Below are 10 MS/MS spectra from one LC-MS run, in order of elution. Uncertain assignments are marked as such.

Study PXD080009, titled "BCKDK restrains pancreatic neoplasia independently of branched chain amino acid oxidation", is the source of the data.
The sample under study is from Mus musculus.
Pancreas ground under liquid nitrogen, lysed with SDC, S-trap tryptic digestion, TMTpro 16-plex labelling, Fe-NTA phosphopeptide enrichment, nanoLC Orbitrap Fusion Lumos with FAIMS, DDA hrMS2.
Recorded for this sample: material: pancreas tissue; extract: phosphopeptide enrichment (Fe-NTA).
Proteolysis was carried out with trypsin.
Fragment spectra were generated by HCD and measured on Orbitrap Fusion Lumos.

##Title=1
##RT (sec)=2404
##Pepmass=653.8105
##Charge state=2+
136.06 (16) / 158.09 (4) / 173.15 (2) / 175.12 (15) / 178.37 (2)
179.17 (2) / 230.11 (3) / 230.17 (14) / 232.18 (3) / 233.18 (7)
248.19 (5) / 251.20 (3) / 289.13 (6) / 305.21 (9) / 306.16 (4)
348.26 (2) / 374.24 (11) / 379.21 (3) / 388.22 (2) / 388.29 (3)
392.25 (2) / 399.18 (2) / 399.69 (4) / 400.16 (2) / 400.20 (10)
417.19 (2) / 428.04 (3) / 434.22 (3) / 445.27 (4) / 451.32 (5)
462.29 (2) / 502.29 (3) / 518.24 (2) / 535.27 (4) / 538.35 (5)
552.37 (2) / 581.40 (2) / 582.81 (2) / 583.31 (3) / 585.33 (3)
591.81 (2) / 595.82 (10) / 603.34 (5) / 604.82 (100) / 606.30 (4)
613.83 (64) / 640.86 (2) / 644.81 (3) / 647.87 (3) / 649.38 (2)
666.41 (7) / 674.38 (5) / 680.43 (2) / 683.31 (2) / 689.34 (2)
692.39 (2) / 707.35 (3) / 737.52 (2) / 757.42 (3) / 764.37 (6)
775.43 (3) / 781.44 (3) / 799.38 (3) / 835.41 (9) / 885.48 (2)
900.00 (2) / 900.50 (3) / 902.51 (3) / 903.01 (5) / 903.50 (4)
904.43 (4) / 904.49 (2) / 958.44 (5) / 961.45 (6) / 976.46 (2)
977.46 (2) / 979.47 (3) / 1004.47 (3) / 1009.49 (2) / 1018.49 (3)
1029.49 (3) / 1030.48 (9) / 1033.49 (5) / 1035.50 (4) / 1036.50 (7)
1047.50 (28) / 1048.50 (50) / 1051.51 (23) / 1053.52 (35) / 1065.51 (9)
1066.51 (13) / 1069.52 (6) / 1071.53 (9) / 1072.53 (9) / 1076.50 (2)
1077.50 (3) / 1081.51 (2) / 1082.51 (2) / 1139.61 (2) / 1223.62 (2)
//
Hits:
* [TMTpro]-S[Phospho]AGTATQMR - 0.99
Interpreted peaks: y1+ (175.12) | y2+ (306.16) | y3+ (434.22) | y4+ (535.27) | y5+ (606.30) | y6+ (707.35) | y7+ (764.37) | y8+ (835.41) | y1-NH3+ (158.09) | y2-NH3+ (289.13) | y3-NH3+ (417.19) | y4-NH3+ (518.24) | y6-H2O+ (689.34) | b2-H3PO4+ (445.27) | b3-H3PO4+ (502.29) | b4-H3PO4+ (603.34) | b4-H2O+ (683.31) | b5-H3PO4+ (674.38) | b6-H3PO4+ (775.43) | prec-H3PO4++ (604.82) | prec-H2O++ (644.81) | AGT internal (230.11) | whole tag (305.21)

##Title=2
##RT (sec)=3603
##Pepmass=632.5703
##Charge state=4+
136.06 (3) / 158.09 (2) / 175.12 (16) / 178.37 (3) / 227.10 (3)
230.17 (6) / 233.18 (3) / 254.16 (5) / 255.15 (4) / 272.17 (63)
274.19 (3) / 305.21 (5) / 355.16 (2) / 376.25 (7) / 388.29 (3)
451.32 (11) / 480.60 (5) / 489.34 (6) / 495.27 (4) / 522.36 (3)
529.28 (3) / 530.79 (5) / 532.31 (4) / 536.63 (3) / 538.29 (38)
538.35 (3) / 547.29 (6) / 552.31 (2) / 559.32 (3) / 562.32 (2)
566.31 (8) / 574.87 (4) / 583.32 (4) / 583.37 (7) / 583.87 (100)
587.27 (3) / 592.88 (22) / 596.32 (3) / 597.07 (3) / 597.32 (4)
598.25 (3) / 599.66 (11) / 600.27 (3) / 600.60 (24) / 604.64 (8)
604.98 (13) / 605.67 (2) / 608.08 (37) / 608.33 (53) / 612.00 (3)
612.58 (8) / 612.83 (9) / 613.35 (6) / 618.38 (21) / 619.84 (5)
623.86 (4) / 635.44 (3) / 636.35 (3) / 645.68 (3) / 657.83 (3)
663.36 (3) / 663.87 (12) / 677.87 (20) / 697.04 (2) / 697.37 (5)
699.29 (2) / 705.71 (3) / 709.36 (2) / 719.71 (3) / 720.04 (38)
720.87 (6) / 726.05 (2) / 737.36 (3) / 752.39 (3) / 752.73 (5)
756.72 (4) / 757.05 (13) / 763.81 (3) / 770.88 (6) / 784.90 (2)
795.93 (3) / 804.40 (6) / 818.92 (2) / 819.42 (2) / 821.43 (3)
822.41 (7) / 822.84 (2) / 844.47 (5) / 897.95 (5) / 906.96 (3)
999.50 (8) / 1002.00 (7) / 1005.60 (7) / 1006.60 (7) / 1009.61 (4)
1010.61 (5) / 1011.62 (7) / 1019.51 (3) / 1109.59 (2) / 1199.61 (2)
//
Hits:
* [TMTpro]-ALEPEQPREPRPETPGS[Phospho]PR - 0.95
Interpreted peaks: y1+ (175.12) | y2+ (272.17) | y10++ (587.27) | b1+ (376.25) | b2+ (489.34) | b3+ (618.38) | b5+ (844.47) | b8++ (613.35) | b9++ (677.87) | b11+++ (536.63) | b13+++ (612.00) | b14+++ (645.68) | b16+++ (697.04) | y1-NH3+ (158.09) | y2-H2O+ (254.16) | y2-NH3+ (255.15) | y5-H3PO4+ (495.27) | y6-H3PO4+ (596.32) | y8-H3PO4+ (822.41) | y10-H3PO4++ (538.29) | b11-NH3++ (795.93) | prec-H3PO4++++ (608.08) | PEQ internal (355.16) | PEQPRE internal (737.36) | whole tag (305.21) | prec-H3PO4++++ isotope (608.33) | b16+++ isotope (697.37)

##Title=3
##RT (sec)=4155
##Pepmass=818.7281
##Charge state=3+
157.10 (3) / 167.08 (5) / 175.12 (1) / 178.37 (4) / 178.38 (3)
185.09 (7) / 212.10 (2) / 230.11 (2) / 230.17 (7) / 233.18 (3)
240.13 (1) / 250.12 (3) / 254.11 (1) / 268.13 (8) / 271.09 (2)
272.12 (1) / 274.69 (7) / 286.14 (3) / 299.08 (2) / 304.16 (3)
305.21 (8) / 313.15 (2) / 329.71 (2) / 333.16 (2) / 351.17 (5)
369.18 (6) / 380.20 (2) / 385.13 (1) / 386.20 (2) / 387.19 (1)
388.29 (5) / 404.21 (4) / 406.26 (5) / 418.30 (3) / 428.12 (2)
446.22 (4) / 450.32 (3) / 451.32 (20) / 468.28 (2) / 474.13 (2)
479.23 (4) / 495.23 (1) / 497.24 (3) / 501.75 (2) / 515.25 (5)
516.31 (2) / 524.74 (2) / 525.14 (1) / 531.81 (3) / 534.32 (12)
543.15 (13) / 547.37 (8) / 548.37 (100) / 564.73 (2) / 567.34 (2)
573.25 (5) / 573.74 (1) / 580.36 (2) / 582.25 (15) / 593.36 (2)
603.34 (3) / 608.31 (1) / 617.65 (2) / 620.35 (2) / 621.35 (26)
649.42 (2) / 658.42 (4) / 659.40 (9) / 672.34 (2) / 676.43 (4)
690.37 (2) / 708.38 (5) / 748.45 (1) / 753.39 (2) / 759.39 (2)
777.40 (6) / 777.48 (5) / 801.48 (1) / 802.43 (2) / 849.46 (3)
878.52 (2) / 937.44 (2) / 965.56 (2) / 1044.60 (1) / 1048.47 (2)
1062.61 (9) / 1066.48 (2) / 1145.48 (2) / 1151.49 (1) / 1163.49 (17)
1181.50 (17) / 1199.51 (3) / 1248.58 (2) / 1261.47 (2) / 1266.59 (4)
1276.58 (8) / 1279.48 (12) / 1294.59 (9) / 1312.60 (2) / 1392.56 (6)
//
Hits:
* [TMTpro]-TQSSS[Phospho]C[Carbamidomethyl]EDLPSTTQPK[TMTpro] - 0.95
Interpreted peaks: y1+ (451.32) | y2+ (548.37) | y2++ (274.69) | y3+ (676.43) | y4+ (777.48) | y5+ (878.52) | y6+ (965.56) | y7+ (1062.61) | y7++ (531.81) | b1+ (406.26) | b2+ (534.32) | b3+ (621.35) | b4+ (708.38) | b8+ (1279.48) | b9+ (1392.56) | y3-H2O+ (658.42) | y3-NH3+ (659.40) | y7-H2O+ (1044.60) | b2-H2O+ (516.31) | b3-H2O+ (603.34) | b4-H2O+ (690.37) | b5-H3PO4+ (777.40) | b6-H3PO4+ (937.44) | b7-H3PO4+ (1066.48) | b8-H3PO4+ (1181.50) | b8-H2O+ (1261.47) | b9-H3PO4+ (1294.59) | a3+ (593.36) | PS-CO internal (157.10) | PS-H2O internal (167.08) | PS internal (185.09) | TQ-H2O internal (212.10) | TQ internal (230.11) | PST-H2O internal (268.13) | PST internal (286.14) | PSTT internal (387.19) | PSTTQ internal (515.25) | whole tag (305.21)

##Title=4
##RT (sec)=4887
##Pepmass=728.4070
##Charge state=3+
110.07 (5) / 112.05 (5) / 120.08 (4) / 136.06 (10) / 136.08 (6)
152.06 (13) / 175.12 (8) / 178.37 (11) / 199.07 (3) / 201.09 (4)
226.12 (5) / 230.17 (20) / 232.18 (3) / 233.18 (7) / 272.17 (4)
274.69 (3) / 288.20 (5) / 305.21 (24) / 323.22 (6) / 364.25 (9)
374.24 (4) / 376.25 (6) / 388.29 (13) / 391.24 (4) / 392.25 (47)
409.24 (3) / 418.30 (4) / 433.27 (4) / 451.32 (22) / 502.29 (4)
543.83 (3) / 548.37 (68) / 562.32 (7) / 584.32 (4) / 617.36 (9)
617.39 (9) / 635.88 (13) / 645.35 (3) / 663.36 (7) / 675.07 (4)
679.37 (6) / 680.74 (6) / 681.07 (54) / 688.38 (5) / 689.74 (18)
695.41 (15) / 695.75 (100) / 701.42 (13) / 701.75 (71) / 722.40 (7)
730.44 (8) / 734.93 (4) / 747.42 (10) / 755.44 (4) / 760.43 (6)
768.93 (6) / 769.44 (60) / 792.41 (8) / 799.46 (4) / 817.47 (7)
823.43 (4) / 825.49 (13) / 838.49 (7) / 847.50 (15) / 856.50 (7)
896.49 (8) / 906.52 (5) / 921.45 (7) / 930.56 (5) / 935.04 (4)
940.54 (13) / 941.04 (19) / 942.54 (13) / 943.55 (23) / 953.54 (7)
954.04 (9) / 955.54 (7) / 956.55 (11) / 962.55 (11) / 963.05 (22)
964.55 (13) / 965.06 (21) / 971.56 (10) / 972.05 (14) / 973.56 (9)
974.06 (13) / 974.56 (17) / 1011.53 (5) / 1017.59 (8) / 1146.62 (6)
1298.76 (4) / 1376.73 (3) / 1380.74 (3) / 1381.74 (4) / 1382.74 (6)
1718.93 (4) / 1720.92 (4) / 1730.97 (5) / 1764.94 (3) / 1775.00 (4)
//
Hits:
* [TMTpro]-SPQLSLSPRPTS[Phospho]PK[TMTpro] - 0.99
Interpreted peaks: y1+ (451.32) | y2+ (548.37) | y2++ (274.69) | y13++ (896.49) | b1+ (392.25) | b3+ (617.36) | b4+ (730.44) | b5+ (817.47) | b6+ (930.56) | b7+ (1017.59) | b9++ (635.88) | b11++ (734.93) | y3-H3PO4+ (617.39) | y13-H3PO4++ (847.50) | b5-H2O+ (799.46) | b12-H3PO4++ (769.44) | a1+ (364.25) | prec-H3PO4+++ (695.75) | prec-H2O+++ (722.40) | whole tag (305.21)

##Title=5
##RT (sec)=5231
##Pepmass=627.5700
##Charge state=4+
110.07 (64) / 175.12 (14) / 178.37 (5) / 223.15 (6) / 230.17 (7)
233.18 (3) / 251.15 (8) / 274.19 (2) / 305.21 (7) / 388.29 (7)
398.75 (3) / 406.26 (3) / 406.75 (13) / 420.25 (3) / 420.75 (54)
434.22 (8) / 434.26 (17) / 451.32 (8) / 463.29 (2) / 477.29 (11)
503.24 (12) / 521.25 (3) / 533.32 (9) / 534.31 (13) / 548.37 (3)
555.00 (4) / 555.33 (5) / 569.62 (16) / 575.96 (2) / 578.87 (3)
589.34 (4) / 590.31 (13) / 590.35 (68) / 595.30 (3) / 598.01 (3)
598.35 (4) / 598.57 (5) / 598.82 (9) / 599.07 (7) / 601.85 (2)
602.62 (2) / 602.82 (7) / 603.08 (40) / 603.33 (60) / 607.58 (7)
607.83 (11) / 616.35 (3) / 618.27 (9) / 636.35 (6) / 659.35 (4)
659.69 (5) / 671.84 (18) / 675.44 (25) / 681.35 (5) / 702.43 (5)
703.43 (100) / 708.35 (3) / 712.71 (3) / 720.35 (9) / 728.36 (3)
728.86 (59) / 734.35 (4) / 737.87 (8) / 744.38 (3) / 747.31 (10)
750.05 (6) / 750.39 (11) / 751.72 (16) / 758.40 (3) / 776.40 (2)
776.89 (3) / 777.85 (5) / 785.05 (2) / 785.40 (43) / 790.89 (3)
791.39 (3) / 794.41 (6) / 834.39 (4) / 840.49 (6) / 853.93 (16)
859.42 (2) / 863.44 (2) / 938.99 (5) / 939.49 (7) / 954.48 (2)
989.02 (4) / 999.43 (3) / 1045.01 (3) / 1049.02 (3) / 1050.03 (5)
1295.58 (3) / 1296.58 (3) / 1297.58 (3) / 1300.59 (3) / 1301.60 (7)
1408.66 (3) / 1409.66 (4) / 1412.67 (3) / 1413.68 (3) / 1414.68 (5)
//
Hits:
* [TMTpro]-EVGIHLNYK[TMTpro]EDS[Phospho]C[Carbamidomethyl]VR - 0.99
Interpreted peaks: y1+ (175.12) | y2+ (274.19) | y3+ (434.22) | y9++ (777.85) | y10++ (834.39) | b1+ (434.26) | b2+ (533.32) | b3+ (590.35) | b4+ (703.43) | b5+ (840.49) | b5++ (420.75) | b6++ (477.29) | b7++ (534.31) | b9+++ (555.00) | b10+++ (598.01) | b11+++ (636.35) | y4-H3PO4+ (503.24) | y5-H3PO4+ (618.27) | y6-H3PO4+ (747.31) | y7-H3PO4++ (590.31) | y8-H3PO4++ (671.84) | y9-H3PO4++ (728.86) | y10-H3PO4++ (785.40) | y11-H3PO4++ (853.93) | y13-H3PO4++ (938.99) | a1+ (406.26) | a4+ (675.44) | prec-H3PO4++++ (603.08) | IH-CO internal (223.15) | IH internal (251.15) | immonium H (110.07) | whole tag (305.21) | b9+++ isotope (555.33) | b10+++ isotope (598.35) | prec-H3PO4++++ isotope (603.33) | y13-H3PO4++ isotope (939.49)

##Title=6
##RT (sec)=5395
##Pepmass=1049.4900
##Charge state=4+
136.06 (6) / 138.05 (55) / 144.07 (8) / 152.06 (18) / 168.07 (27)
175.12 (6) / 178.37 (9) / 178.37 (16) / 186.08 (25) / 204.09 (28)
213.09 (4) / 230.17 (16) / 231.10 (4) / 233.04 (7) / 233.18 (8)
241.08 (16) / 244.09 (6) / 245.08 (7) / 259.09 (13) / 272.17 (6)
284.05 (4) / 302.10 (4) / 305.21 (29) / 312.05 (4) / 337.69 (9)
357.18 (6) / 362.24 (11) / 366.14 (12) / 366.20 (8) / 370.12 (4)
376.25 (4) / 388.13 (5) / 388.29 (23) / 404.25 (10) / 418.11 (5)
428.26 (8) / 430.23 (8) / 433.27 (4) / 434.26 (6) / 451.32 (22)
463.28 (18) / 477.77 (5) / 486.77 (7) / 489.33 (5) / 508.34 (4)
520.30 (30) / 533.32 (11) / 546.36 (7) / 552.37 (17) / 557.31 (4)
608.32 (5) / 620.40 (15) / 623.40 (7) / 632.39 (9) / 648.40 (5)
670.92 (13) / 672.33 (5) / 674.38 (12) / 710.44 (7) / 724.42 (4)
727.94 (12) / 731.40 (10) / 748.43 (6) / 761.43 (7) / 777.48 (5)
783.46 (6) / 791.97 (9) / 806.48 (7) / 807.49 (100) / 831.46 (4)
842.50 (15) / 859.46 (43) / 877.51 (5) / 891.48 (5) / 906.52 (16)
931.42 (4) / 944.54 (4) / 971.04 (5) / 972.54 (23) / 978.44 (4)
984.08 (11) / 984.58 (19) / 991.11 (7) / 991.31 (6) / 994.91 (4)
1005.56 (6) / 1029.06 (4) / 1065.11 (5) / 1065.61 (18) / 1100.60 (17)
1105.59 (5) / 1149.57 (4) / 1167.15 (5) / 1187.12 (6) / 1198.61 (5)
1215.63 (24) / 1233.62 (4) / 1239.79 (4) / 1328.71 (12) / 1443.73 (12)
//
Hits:
* [TMTpro]-GTGPGGQLQDLDC[Carbamidomethyl]S[Phospho]S[Phospho]SDDEGATQNTK[TMTpro]PSATK[TMTpro] - 0.35
* [TMTpro]-GTGPGGQLQDLDC[Carbamidomethyl]S[Phospho]SS[Phospho]DDEGATQNTK[TMTpro]PSATK[TMTpro] - 0.30
* [TMTpro]-GTGPGGQLQDLDC[Carbamidomethyl]SS[Phospho]S[Phospho]DDEGATQNTK[TMTpro]PSATK[TMTpro] - 0.30
Interpreted peaks under the best match: y1+ (451.32) | y2+ (552.37) | y3+ (623.40) | y4+ (710.44) | y5+ (807.49) | y5++ (404.25) | y6+ (1239.79) | y6++ (620.40) | y7++ (670.92) | y8++ (727.94) | y9++ (791.97) | y10++ (842.50) | y12++ (906.52) | y13++ (971.04) | b1+ (362.24) | b2+ (463.28) | b3+ (520.30) | b5+ (674.38) | b6+ (731.40) | b7+ (859.46) | b8+ (972.54) | b9+ (1100.60) | b10+ (1215.63) | b11+ (1328.71) | b12+ (1443.73) | y9-NH3++ (783.46) | b10-NH3+ (1198.61) | a7+ (831.46) | a8+ (944.54) | QD internal (244.09) | DE internal (245.08) | DEG internal (302.10) | LQD internal (357.18) | NTK[TMTpro] internal (648.40) | whole tag (305.21)

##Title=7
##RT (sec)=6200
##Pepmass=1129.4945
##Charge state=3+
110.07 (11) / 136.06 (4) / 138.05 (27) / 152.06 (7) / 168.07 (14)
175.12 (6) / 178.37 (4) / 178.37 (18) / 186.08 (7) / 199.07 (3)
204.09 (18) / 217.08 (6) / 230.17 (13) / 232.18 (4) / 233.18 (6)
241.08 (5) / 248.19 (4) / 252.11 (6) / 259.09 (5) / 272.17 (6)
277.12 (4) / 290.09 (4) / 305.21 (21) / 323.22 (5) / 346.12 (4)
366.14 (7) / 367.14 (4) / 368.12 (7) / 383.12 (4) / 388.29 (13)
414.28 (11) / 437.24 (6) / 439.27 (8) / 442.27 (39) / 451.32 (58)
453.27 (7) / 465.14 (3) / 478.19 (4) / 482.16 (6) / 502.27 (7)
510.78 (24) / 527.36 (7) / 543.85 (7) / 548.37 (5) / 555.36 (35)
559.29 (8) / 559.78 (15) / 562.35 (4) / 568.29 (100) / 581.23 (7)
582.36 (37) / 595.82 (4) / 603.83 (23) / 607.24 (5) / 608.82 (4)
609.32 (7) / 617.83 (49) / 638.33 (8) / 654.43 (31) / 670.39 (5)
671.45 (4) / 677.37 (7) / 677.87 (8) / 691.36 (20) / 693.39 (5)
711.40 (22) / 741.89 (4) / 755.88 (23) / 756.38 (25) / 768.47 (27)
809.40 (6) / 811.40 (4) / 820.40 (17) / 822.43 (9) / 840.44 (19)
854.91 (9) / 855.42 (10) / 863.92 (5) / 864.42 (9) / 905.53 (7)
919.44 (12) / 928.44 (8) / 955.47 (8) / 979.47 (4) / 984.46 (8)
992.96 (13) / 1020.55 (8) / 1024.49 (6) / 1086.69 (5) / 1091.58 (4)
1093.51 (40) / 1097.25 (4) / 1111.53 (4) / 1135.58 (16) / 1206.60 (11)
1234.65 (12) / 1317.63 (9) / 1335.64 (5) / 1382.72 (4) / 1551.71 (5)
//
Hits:
* [TMTpro]-HIVNHDDVFEESEELS[Phospho]S[Phospho]DEEMK[TMTpro] - 0.65
* [TMTpro]-HIVNHDDVFEES[Phospho]EELSS[Phospho]DEEMK[TMTpro] - 0.25
* [TMTpro]-HIVNHDDVFEES[Phospho]EELS[Phospho]SDEEMK[TMTpro] - 0.05
Interpreted peaks under the best match: y1+ (451.32) | y2+ (582.36) | y3+ (711.40) | y4+ (840.44) | y5+ (955.47) | b1+ (442.27) | b2+ (555.36) | b3+ (654.43) | b4+ (768.47) | b5+ (905.53) | b5++ (453.27) | b6+ (1020.55) | b6++ (510.78) | b7+ (1135.58) | b7++ (568.29) | b8+ (1234.65) | b8++ (617.83) | b9++ (691.36) | b10++ (755.88) | b11++ (820.40) | b12++ (863.92) | b13++ (928.44) | b14++ (992.96) | y3-H2O+ (693.39) | y4-H2O+ (822.43) | y6-H3PO4+ (1024.49) | b6-NH3++ (502.27) | b7-H2O++ (559.29) | b7-NH3++ (559.78) | b8-H2O++ (608.82) | b8-NH3++ (609.32) | b11-H2O++ (811.40) | b12-H2O++ (854.91) | b12-NH3++ (855.42) | b13-H2O++ (919.44) | b14-NH3++ (984.46) | a1+ (414.28) | a2+ (527.36) | ES-H2O internal (199.07) | ES internal (217.08) | EE-H2O internal (241.08) | NH internal (252.11) | EE internal (259.09) | FE internal (277.12) | EES internal (346.12) | NHD internal (367.14) | HDD internal (368.12) | NHDD internal (482.16) | immonium H (110.07) | whole tag (305.21) | b10++ isotope (756.38) | b12++ isotope (864.42)

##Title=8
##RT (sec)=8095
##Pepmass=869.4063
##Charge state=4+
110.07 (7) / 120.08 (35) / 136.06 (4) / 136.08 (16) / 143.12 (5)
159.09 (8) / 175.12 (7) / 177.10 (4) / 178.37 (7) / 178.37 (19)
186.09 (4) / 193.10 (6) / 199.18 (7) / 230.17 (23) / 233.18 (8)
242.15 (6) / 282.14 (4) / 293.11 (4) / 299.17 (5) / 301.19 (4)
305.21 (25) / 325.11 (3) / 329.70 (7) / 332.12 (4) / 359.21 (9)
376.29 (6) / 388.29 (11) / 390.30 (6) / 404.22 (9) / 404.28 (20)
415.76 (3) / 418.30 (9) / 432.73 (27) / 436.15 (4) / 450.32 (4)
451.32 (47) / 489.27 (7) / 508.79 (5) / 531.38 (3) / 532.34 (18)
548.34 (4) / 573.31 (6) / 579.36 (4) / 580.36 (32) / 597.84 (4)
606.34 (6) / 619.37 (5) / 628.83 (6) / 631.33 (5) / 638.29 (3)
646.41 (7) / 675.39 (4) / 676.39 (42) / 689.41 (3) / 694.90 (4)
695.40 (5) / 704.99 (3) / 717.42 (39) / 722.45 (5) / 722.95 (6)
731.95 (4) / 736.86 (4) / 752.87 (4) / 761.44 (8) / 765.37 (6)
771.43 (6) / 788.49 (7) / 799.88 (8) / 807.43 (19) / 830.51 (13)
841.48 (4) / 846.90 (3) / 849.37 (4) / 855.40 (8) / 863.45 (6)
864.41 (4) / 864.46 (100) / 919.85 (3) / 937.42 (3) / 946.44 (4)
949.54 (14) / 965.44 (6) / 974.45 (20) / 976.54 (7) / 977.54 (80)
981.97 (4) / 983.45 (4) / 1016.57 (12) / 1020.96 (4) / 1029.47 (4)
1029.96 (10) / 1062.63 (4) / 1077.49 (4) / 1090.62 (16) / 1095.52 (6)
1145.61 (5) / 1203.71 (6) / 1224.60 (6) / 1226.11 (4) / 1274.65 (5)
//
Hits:
* [TMTpro]-VQSGMGLILQGYES[Phospho]GS[Phospho]EEEGEIHEK[TMTpro] - 0.70
* [TMTpro]-VQSGMGLILQGY[Phospho]ESGS[Phospho]EEEGEIHEK[TMTpro] - 0.30
Interpreted peaks under the best match: y1+ (451.32) | y2+ (580.36) | y3+ (717.42) | y3++ (359.21) | y4+ (830.51) | y4++ (415.76) | y6+ (1016.57) | y6++ (508.79) | y7+ (1145.61) | y7++ (573.31) | y8+ (1274.65) | b1+ (404.28) | b2+ (532.34) | b3+ (619.37) | b4+ (676.39) | b5+ (807.43) | b6+ (864.46) | b7+ (977.54) | b8+ (1090.62) | b9+ (1203.71) | y8-H2O++ (628.83) | y10-H3PO4++ (736.86) | y11-H3PO4++ (765.37) | a1+ (376.29) | a7+ (949.54) | a8+ (1062.63) | QG internal (186.09) | LQ internal (242.15) | YE internal (293.11) | LQG internal (299.17) | immonium H (110.07) | immonium Y (136.08) | whole tag (305.21)

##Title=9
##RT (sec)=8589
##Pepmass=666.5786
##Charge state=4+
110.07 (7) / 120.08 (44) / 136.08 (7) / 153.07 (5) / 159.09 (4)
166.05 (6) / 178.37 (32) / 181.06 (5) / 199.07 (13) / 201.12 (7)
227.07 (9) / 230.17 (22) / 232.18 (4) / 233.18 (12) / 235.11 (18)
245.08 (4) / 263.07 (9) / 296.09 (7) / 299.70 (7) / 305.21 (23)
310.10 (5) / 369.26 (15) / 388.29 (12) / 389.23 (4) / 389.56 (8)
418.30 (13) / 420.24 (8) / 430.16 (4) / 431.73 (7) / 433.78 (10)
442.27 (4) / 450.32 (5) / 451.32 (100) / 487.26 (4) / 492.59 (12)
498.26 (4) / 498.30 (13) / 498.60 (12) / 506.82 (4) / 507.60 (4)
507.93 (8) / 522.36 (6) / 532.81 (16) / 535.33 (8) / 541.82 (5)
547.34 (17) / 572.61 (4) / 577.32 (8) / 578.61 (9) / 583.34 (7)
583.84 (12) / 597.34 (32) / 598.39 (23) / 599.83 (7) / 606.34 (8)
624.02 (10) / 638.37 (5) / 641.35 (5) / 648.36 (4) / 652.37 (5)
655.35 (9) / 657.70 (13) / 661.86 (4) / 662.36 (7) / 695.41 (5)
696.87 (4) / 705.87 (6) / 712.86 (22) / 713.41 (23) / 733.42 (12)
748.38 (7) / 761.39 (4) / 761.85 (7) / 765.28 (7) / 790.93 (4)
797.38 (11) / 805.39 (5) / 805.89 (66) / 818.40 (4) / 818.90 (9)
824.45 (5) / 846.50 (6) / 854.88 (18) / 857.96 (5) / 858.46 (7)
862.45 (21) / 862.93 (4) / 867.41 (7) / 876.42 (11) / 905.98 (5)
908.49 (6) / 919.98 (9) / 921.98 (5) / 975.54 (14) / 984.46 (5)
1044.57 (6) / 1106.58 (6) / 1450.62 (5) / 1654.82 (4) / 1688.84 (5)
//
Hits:
* [TMTpro]-IEWLES[Phospho]HQDADIEDFK[TMTpro] - 0.99
Interpreted peaks: y1+ (451.32) | y2+ (598.39) | y2++ (299.70) | y3+ (713.41) | b1+ (418.30) | b2+ (547.34) | b3+ (733.42) | b4+ (846.50) | b5+ (975.54) | b9++ (761.85) | b11++ (854.88) | y3-H2O+ (695.41) | y4-H2O+ (824.45) | b6-H3PO4+ (1044.57) | b8-H3PO4++ (655.35) | b9-H3PO4++ (712.86) | b10-H3PO4++ (748.38) | b11-H3PO4++ (805.89) | b14-H3PO4++ (984.46) | ED-H2O internal (227.07) | ED internal (245.08) | QDAD internal (430.16) | immonium H (110.07) | immonium F (120.08) | immonium W (159.09) | whole tag (305.21)

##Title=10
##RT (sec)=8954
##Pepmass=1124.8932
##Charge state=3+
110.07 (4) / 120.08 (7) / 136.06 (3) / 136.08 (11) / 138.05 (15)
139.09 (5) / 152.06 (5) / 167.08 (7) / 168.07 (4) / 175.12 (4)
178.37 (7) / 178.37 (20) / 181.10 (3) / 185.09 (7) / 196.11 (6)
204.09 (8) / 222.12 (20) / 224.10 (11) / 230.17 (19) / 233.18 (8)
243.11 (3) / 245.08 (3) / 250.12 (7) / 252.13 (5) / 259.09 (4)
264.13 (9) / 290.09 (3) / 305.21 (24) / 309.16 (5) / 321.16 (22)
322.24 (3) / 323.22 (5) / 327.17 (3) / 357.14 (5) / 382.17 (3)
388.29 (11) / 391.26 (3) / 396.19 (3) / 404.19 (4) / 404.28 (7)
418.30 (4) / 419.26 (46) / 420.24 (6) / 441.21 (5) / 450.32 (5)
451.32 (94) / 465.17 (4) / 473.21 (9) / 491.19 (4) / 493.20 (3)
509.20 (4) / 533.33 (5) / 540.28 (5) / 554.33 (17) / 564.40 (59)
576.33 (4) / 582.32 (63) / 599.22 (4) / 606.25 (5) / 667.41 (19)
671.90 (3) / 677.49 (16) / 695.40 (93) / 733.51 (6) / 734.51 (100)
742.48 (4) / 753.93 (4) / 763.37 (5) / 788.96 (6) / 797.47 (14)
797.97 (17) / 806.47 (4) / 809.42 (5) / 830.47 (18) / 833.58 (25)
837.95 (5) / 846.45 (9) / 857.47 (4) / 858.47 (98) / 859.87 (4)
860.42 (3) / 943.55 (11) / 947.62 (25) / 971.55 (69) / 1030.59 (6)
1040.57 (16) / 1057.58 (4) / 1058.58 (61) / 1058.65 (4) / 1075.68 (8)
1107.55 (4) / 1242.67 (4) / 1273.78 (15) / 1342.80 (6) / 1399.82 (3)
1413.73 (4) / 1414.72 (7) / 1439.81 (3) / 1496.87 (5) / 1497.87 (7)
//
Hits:
* [TMTpro]-NYLYLSPSGNTS[Phospho]PPGS[Phospho]PTQNVGLLK[TMTpro] - 0.95
* [TMTpro]-NYLYLSPSGNT[Phospho]SPPGS[Phospho]PTQNVGLLK[TMTpro] - 0.05
Interpreted peaks under the best match: y1+ (451.32) | y2+ (564.40) | y3+ (677.49) | y4+ (734.51) | y5+ (833.58) | y6+ (947.62) | y7+ (1075.68) | y9+ (1273.78) | y13++ (846.45) | b1+ (419.26) | b2+ (582.32) | b3+ (695.40) | b4+ (858.47) | b5+ (971.55) | b6+ (1058.58) | b8+ (1242.67) | b10+ (1413.73) | y7-NH3+ (1058.65) | y10-H3PO4+ (1342.80) | y10-H3PO4++ (671.90) | y11-H3PO4+ (1399.82) | y12-H3PO4+ (1496.87) | y13-H3PO4++ (797.47) | y13-NH3++ (837.95) | b6-H2O+ (1040.57) | a1+ (391.26) | a2+ (554.33) | a3+ (667.41) | a4+ (830.47) | a5+ (943.55) | a6+ (1030.59) | SP-H2O internal (167.08) | SP internal (185.09) | QN internal (243.11) | PPG internal (252.13) | PTQ-H2O internal (309.16) | PTQ internal (327.17) | PTQN internal (441.21) | PTQNV internal (540.28) | immonium Y (136.08) | whole tag (305.21) | y13-H3PO4++ isotope (797.97) | y12-H3PO4+ isotope (1497.87)